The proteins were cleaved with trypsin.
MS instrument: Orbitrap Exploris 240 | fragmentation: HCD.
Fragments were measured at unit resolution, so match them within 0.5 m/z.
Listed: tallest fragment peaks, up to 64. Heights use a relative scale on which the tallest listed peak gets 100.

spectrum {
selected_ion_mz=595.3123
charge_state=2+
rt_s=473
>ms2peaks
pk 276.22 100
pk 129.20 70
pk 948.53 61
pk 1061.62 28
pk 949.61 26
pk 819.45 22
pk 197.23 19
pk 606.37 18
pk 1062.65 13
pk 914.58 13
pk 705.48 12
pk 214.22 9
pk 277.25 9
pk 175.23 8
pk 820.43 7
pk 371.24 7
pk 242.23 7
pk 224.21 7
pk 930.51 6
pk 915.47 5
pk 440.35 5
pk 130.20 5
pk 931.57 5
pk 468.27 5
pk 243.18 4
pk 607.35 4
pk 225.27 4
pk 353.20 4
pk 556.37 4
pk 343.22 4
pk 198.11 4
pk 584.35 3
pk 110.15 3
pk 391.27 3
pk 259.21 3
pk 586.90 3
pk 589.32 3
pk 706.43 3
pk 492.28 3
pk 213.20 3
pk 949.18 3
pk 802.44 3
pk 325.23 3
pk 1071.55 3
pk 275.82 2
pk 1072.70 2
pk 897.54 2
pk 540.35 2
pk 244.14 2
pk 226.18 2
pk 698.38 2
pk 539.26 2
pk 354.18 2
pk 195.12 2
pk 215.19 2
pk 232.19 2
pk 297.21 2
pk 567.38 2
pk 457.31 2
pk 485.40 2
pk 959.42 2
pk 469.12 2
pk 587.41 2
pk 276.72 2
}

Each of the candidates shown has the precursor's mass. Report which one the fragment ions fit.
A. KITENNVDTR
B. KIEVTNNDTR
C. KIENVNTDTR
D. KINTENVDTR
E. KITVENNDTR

C.

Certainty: 0.99
Identified fragments: 175.23 [y1+]; 214.22 [a2+]; 224.21 [b2-H2O+]; 242.23 [b2+]; 259.21 [y2-NH3+]; 276.22 [y2+]; 343.22 [a3+]; 371.24 [b3+]; 391.27 [y3+]; 457.31 [a4+]; 468.27 [b4-NH3+]; 469.12 [b4-NH3+ iso1]; 485.40 [b4+]; 492.28 [y4+]; 567.38 [b5-NH3+]; 584.35 [b5+]; 589.32 [y5-NH3+]; 606.37 [y5+]; 607.35 [y5+ iso1]; 698.38 [b6+]; 705.48 [y6+]; 706.43 [y6+ iso1]; 802.44 [y7-NH3+]; 819.45 [y7+]; 820.43 [y7+ iso1]; 897.54 [b8-NH3+]; 914.58 [b8+]; 915.47 [b8+ iso1]; 930.51 [y8-H2O+]; 948.53 [y8+]; 1061.62 [y9+]; 1062.65 [y9+ iso1]